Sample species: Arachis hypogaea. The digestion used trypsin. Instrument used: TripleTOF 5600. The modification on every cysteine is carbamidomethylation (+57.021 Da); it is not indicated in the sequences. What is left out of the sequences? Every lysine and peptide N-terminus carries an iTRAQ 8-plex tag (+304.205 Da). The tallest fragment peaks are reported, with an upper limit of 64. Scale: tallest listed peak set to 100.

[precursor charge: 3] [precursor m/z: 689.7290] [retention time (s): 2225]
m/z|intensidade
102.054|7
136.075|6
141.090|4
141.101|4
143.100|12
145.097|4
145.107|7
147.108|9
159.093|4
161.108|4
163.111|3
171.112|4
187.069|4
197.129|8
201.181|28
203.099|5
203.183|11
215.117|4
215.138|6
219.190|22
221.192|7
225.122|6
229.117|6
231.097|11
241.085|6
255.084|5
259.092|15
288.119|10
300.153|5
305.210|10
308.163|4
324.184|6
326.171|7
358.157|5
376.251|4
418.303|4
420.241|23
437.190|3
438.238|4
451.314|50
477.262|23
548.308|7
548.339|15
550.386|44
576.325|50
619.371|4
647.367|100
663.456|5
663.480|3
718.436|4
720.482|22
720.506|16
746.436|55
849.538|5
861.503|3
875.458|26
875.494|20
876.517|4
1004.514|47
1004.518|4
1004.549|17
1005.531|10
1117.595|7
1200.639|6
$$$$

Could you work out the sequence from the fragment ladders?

Precursor: m/z 689.7290; charge: 3+; neutral mass: 2066.165 Da.

y series from the C-terminal end, starting value H2O + H+ (19.018):
y1 451.314: +432.296 = K(+304.21)
y2 550.386: +99.072 = V
y3 663.480: +113.094 = L/I
y4 720.482: +57.002 = G
y5 849.538: +129.056 = E
Last y ion to MH+: 1217.63 = an unresolved gap

We read the b series from the N-terminus, starting from a proton (1.007):
b1 420.241: +419.234 = D with the terminal +304.21
b2 477.262: +57.021 = G
b3 576.325: +99.063 = V
b4 647.367: +71.042 = A
b5 746.436: +99.069 = V
b6 875.494: +129.058 = E
b7 1004.518: +129.024 = E
b8 1117.595: +113.077 = L/I

The complement of y 849.538 lies 101.05 from b 1117.595: T

matched_peptide = DGVAVEELTEGLVK; calculated_mass = 2066.172 Da. Caveat: nothing in these steps tells L from I.

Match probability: 0.99
Explained peaks:
ion	m/z
y1+	451.314
y2+	550.386
y3+	663.480
y4+	720.482
y5+	849.538
b1+	420.241
b2+	477.262
b3+	576.325
b4+	647.367
b5+	746.436
b6+	875.494
b7+	1004.518
b8+	1117.595
b9-H2O+	1200.639
a3+	548.339
a4+	619.371
a5+	718.436
internal VA	171.112
internal LT-H2O	197.129
internal LT	215.138
internal VE	229.117
internal TE	231.097
internal EE	259.092
internal TEG	288.119
Imm-E	102.054